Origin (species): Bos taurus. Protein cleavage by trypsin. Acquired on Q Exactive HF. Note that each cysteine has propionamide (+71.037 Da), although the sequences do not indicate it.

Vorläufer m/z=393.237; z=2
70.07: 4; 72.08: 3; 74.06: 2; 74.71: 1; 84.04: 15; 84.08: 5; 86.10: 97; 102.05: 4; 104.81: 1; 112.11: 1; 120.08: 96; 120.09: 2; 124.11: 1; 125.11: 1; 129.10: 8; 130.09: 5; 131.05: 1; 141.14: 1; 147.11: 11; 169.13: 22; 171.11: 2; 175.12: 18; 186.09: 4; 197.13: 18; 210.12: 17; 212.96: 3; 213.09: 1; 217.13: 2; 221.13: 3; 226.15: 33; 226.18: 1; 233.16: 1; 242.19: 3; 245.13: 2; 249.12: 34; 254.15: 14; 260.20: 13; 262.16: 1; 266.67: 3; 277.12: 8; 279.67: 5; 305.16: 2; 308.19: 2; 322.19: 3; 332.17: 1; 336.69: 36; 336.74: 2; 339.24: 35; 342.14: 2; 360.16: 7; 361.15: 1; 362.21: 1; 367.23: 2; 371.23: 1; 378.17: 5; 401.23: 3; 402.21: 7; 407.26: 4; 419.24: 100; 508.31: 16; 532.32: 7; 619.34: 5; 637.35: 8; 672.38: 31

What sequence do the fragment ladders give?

Precursor m/z 393.237 at 2+ works out to 784.459 Da neutral mass.

The y ions, taken from the C-terminus, build up from water plus a proton (19.018):
y1 175.12: +156.10 = R
y2 322.19: +147.07 = F
y3 419.24: +97.05 = P
y4 532.32: +113.08 = L/I
y(n) 672.38: +140.06 = an open gap
From the end of the y ladder to the whole peptide (MH+): 113.09 = L/I

b series | from N-terminus | start H+ (1.007):
b2 171.11: +170.10 = a gap, perhaps A + V, or G + L/I
b3 254.15: +83.04 = T(-18.01)
b4 367.23: +113.08 = L/I
From the final b ion to the whole peptide (MH+ minus water): 400.23 = an open gap

Between the cleavages of b 171.11 and y 672.38, by the precursor mass: 57.02 = G

Sequence matched: LGT(-18.01)LPFR (theoretical mass 784.460 Da). The masses do not tell L from I, so that choice is not read from the ladders.

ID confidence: 0.90
Explained peaks: 175.12: y1+; 322.19: y2+; 419.24: y3+; 532.32: y4+; 266.67: y4++; 308.19: y5++; 672.38: y6+; 336.69: y6++; 171.11: b2+; 254.15: b3+; 367.23: b4+; 305.16: y2-NH3+; 401.23: y3-H2O+; 402.21: y3-NH3+; 226.15: a3+; 339.24: a4+; 169.13: int(T(-18.01)L-CO); 197.13: int(T(-18.01)L); 217.13: int(PF-CO); 245.13: int(PF); 70.07: imm(P); 86.10: imm(L/I); 120.08: imm(F)